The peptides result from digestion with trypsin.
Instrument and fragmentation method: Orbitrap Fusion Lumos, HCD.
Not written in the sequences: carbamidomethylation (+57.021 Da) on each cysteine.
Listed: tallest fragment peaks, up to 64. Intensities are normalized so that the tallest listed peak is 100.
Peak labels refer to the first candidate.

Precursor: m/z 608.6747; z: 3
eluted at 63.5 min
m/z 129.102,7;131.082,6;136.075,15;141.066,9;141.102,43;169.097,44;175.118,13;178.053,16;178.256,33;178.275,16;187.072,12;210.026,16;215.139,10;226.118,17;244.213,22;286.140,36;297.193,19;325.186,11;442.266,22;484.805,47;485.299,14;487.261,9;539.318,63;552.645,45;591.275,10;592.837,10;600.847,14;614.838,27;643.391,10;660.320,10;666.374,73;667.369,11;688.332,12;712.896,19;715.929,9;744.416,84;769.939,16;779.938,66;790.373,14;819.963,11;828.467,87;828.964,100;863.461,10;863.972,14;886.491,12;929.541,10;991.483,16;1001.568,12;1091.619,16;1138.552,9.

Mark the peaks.
141.102: a2; 169.097: b2; 175.118: y1; 226.118: internal-PAG; 325.186: internal-PAGV; 484.805: y8^2+; 552.645: y15^3+; 592.837: y10^2+; 666.374: y11^2+; 744.416: y13^2+; 779.938: y14^2+; 819.963: y15-NH3^2+; 828.467: y15^2+; 828.964: y15^2+ iso1; 863.972: y16^2+

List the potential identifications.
{"PAPAGVFTDIPISNIRR": "almost certain"}